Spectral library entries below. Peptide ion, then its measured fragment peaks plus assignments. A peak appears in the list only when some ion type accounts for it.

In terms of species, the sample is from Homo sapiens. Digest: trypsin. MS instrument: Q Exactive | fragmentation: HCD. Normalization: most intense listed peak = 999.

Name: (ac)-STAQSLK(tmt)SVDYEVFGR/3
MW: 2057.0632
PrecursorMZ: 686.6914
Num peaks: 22
120.081 394 Imm-F
136.076 204 Imm-Y
158.092 59 y1-NH3
175.119 156 y1
213.087 361 b2-H2O
230.170 999 intact tag
231.097 107 b2
284.124 210 b3-H2O
302.134 165 b3
362.182 63 y3-NH3
379.208 60 y3
408.140 79 DYE internal
478.277 171 y4
499.213 59 b5-H2O
558.381 158 SLK(tmt) internal
714.887 87 y10++
770.383 360 y6
771.433 68 y11++
814.947 116 y12++
878.971 63 y13++
885.409 393 y7
1071.510 136 y9
Certainty: 90%

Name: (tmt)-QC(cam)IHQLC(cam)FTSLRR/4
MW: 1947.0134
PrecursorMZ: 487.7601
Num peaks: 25
120.081 332 Imm-F
133.043 214 Imm-C(cam)
158.092 146 y1-NH3
175.119 836 y1
230.170 913 intact tag
330.233 95 a1
358.229 549 b1
384.705 247 b4++
448.734 360 b5++
470.247 213 y7++
490.264 275 a2
505.277 111 b6++
514.314 176 y4-NH3
518.259 999 b2
526.788 286 y8++
581.814 87 y9-H2O++
582.302 268 y9-NH3++
590.817 322 y9++
603.349 377 a3
615.359 208 y5-NH3
631.343 603 b3
659.347 133 y10++
762.424 117 y6-NH3
768.399 142 b4
922.452 230 y7-NH3
Certainty: 99%

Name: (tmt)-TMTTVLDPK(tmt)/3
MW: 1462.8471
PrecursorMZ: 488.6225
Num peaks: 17
229.118 31 LD internal
230.170 558 intact tag
237.168 276 y2++
331.219 135 b1
376.276 599 y1
434.260 22 a2
462.259 154 b2
473.329 999 y2
535.311 31 a3
545.296 83 b3-H2O
563.306 200 b3
588.355 92 y3
636.358 67 a4
646.344 407 b4-H2O
664.354 443 b4
735.426 62 a5
763.424 202 b5
Certainty: 99%

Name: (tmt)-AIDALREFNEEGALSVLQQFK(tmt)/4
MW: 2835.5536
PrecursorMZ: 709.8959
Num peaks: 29
120.081 60 Imm-F
216.099 25 NE-CO internal
230.171 300 intact tag
242.150 93 LQ internal
244.093 110 NE internal
257.126 21 QQ internal
273.213 26 a1
301.208 46 b1
376.276 634 y1
523.346 731 y2
529.320 167 b3
573.332 37 b8++
630.349 44 b9++
634.376 181 y3-NH3
651.405 379 y3
694.874 219 b10++
759.395 228 b11++
762.436 225 y4-NH3
779.396 53 b12-NH3++
779.461 294 y4
787.904 496 b12++
814.418 57 b13-H2O++
823.424 999 b13++
879.966 283 b14++
892.546 102 y5
914.478 589 b15-H2O++
923.479 290 b15++
964.010 112 b16-H2O++
973.014 46 b16++
Certainty: 99%